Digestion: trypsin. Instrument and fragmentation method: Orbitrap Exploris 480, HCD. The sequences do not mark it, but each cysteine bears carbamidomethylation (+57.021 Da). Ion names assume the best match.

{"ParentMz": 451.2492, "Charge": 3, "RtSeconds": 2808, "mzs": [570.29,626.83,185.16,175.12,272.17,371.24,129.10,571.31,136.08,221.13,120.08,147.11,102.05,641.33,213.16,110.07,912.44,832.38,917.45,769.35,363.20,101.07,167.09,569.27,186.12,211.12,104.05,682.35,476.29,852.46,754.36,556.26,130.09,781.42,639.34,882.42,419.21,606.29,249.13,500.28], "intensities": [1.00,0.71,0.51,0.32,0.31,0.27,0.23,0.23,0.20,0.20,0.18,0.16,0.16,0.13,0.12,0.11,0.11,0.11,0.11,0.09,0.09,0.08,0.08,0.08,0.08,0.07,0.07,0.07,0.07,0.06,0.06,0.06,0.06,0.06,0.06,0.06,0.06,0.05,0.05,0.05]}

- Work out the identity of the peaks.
  imm E 102.05, y1 175.12, a2 185.16, y3 2+ 186.12, b2 213.16, y3 371.24, y4 500.28, y10 2+ 570.29, y11 2+ 626.83, b7 781.42, b8 852.46, y8 912.44

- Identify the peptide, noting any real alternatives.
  {"VLARPEDAEPVR": "secure, 99%"}

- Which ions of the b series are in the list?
  b2, b7 and b8.

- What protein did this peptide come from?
  Inosine-uridine preferring nucleoside hydrolase (iunH2, Q1MCF9, Rhizobium johnstonii), residues 204 to 215 (other genes whose proteins hold it: 12).

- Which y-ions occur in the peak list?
  y1, y3, y4, y8, y10 and y11.

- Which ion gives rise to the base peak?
  The ion at m/z 570.29 is y10 2+, corresponding to the last 10 residues (ARPEDAEPVR), charge 2+.